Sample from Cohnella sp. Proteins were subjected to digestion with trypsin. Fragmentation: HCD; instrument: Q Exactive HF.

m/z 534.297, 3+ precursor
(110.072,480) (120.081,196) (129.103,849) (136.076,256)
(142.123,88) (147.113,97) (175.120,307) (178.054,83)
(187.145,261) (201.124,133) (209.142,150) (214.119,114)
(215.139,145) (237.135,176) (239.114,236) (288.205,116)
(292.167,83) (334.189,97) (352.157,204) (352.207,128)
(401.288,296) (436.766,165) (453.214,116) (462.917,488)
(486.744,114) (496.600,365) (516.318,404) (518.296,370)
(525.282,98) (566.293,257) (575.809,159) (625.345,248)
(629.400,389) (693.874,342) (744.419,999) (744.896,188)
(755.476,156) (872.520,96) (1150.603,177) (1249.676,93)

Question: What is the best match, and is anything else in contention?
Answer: ITHVDYKDLDLLR [99%]

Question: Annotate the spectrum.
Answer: 175.120 = y1, 288.205 = y2, 401.288 = y3, 516.318 = y4, 629.400 = y5, 744.419 = y6, 872.520 = y7, 436.766 = y7++, 518.296 = y8++, 1150.603 = y9, 575.809 = y9++, 1249.676 = y10, 625.345 = y10++, 693.874 = y11++, 462.917 = y11+++, 496.600 = y12+++, 215.139 = b2, 566.293 = b5, 486.744 = b8++, 334.189 = b3-H2O, 187.145 = a2, 209.142 = int(HV-CO), 237.135 = int(HV), 239.114 = int(TH), 292.167 = int(YK), 110.072 = imm H, 136.076 = imm Y